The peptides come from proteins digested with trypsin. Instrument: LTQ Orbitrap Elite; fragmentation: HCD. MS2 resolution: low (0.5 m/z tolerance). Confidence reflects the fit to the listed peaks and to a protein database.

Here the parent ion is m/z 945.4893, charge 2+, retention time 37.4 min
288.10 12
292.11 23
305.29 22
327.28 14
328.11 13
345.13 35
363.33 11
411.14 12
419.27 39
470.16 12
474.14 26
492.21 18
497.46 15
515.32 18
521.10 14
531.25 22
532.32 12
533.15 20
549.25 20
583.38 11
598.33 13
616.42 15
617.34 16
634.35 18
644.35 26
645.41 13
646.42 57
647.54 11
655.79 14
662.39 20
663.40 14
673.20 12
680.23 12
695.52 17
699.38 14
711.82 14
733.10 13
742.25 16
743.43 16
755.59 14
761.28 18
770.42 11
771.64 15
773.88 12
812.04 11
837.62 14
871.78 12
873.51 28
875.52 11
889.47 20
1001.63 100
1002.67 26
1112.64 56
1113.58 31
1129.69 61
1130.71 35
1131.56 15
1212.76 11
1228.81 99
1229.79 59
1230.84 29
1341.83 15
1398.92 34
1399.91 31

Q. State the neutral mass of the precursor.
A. 1888.964 Da, which is the difference m/z − 1.00728 multiplied by 2.

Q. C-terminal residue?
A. It is lysine (K).

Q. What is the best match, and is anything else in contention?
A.
* FGSAEGIVQGANININSAK, probability 0.99

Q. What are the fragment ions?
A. 305.29 y3, 419.27 y4, 646.42 y6, 873.51 y8, 1001.63 y10, 1129.69 y11, 1228.81 y12, 1341.83 y13, 1398.92 y14, 292.11 b3, 363.33 b4, 492.21 b5, 549.25 b6, 662.39 b7, 889.47 b9, 515.32 y5-NH3, 1112.64 y11-NH3, 345.13 b4-H2O, 531.25 b6-H2O, 644.35 b7-H2O, 743.43 b8-H2O, 634.35 a7, 645.41 b7-H2O 13C, 647.54 y6 13C, 1002.67 y10 13C, 1113.58 y11-NH3 13C, 1130.71 y11 13C, 1229.79 y12 13C, 1399.91 y14 13C